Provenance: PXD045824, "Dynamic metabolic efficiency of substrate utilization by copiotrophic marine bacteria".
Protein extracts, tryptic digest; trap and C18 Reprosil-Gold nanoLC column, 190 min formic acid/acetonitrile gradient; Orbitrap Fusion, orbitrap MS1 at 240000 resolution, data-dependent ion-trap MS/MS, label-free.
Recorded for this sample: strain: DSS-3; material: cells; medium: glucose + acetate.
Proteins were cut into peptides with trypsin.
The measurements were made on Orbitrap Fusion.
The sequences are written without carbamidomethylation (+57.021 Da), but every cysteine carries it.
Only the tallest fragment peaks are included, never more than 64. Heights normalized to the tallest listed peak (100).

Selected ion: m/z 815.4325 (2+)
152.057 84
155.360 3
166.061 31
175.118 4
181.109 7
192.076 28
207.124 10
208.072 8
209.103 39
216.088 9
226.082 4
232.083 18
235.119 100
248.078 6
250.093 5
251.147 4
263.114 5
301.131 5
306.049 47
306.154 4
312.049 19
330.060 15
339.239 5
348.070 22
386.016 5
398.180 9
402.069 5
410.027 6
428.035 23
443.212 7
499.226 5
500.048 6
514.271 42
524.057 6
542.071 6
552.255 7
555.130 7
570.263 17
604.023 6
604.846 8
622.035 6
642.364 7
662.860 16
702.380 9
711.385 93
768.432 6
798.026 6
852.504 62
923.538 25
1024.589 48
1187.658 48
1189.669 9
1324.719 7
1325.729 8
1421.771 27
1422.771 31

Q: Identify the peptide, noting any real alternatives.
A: AHPHYTAPLKPGQGR (99%)

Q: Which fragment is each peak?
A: y1+ = 175.12, a2+ = 181.11, internal-HP-CO = 207.12, b2+ = 209.10, internal-HP = 235.12, internal-HY = 301.13, b3+ = 306.15, internal-PLK = 339.24, internal-PHY = 398.18, b4+ = 443.21, internal-PHYT = 499.23, y5+ = 514.27, internal-PHYTA = 570.26, y6+ = 642.36, y12++ = 662.86, y13-H2O++ = 702.38, y13++ = 711.39, y8+ = 852.50, y9+ = 923.54, y10+ = 1024.59, y11+ = 1187.66, y12+ = 1324.72, y12+ iso1 = 1325.73, y13+ = 1421.77, y13+ iso1 = 1422.77